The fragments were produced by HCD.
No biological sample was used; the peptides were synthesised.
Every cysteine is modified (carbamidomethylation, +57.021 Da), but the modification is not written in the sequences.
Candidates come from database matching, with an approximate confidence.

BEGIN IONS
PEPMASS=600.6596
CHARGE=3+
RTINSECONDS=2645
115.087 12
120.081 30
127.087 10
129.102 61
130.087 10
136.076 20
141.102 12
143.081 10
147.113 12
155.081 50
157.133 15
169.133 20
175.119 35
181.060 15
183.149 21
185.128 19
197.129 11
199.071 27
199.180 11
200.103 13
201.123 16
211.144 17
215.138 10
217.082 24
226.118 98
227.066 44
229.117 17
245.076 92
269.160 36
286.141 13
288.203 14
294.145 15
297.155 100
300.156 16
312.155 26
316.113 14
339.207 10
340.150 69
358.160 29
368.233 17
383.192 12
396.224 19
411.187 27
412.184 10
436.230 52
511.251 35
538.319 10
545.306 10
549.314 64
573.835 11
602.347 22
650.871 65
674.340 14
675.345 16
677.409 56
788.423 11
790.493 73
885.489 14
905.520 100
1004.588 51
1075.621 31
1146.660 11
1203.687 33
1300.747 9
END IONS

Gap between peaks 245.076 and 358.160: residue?
With a residue mass of 113.084, leucine or isoleucine (L/I) matches the gap of 113.084.

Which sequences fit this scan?
EDLAAPGAAVDIKLGFGR [99%]

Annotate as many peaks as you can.
905.520 is y_8 | 297.155 is internal-AAPG | 226.118 is internal-APG | 245.076 is b_2 | 790.493 is y_7 | 340.150 is b_3-H2O | 650.871 is y_13^2+ | 549.314 is y_5 | 677.409 is y_6 | 436.230 is y_4 | 1004.588 is y_9 | 155.081 is internal-PG | 227.066 is b_2-H2O | 175.119 is y_1 | 511.251 is internal-PGAAVD | 1203.687 is y_12 | 1075.621 is y_10 | 120.081 is imm(F) | 358.160 is b_3 | 411.187 is b_4-H2O | 217.082 is a_2 | 602.347 is y_12^2+ | 185.128 is internal-LA | 396.224 is internal-PGAAV | 229.117 is internal-DL | 201.123 is internal-DL-CO | 300.156 is internal-DLA | 157.133 is internal-LA-CO | 200.103 is internal-GAA | 286.141 is internal-AVD | 115.087 is internal-AA-CO | 1146.660 is y_11 | 573.835 is y_11^2+ | 127.087 is internal-PG-CO | 339.207 is y_6^2+ | 143.081 is internal-AA | 538.319 is y_10^2+ | 1300.747 is y_13

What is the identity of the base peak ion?
For m/z 905.520, the assignment is y_8: the last 8 residues (DIKLGFGR), charge 1+.

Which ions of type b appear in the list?
b2 and b3.